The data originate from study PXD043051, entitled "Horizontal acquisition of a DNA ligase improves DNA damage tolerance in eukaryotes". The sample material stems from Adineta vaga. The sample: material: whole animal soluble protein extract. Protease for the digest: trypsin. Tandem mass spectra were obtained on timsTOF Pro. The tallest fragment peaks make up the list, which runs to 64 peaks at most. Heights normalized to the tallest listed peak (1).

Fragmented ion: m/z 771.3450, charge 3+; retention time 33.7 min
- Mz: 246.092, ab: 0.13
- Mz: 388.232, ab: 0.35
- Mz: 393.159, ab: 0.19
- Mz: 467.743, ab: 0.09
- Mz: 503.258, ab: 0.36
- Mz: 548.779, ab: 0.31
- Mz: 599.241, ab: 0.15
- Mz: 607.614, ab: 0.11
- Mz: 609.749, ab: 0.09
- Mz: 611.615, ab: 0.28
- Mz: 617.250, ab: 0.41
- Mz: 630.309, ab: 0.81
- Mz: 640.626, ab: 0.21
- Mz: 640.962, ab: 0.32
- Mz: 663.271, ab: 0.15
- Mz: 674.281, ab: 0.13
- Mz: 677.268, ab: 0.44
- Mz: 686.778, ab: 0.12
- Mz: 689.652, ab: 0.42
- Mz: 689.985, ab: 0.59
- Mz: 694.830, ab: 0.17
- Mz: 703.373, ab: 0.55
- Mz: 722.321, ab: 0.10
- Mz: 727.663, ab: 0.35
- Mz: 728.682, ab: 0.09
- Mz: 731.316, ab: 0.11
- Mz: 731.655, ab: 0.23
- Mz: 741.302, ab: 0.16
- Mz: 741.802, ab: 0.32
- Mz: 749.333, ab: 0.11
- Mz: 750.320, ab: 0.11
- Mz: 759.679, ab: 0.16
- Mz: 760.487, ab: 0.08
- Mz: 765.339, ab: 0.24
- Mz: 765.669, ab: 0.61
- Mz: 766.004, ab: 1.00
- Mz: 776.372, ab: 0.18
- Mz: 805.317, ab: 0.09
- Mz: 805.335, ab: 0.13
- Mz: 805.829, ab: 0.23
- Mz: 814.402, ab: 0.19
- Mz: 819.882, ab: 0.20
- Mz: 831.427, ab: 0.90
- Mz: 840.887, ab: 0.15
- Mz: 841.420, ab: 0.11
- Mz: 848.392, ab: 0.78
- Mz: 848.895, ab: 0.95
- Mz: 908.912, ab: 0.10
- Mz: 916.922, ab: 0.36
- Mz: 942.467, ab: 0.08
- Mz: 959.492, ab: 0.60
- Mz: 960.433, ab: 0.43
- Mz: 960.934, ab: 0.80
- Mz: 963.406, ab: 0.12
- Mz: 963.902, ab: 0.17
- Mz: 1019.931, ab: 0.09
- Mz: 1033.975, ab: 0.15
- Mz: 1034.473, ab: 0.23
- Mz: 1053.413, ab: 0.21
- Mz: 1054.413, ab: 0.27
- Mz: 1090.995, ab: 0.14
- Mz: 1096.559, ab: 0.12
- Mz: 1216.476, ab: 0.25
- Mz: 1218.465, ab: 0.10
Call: MNFSHGSYEYHQT(fo)SINNVR
Est. probability: 0.65
Alternatives: MNFSHGSYEYHQTS(fo)INNVR [0.25]
Too few site-determining ions to place the modification firmly.
Peaks accounted for (top candidate):
246.092  b2
388.232  y3
393.159  b3
548.779  y9(2+)
599.241  b5-H2O
617.250  b5
630.309  y10(2+)
640.626  y16(3+)
640.962  y16(3+) iso1
674.281  b6
677.268  b11(2+)
689.652  y17(3+)
689.985  y17(3+) iso1
694.830  y11(2+)
727.663  y18(3+)
741.302  b12(2+)
765.339  precursor-H2O(3+)
765.669  precursor-NH3(3+)
766.004  precursor-NH3(3+) iso1
776.372  y12(2+)
805.829  b13(2+)
814.402  y7-NH3
819.882  y13(2+)
831.427  y7
848.392  y14(2+)
848.895  y14(2+) iso1
916.922  y15(2+)
942.467  y8-NH3
959.492  y8
960.433  y16(2+)
960.934  y16(2+) iso1
1019.931  b17(2+)
1033.975  y17(2+)
1034.473  y17(2+) iso1
1053.413  b9
1054.413  b9 iso1
1090.995  y18(2+)
1096.559  y9
1216.476  b10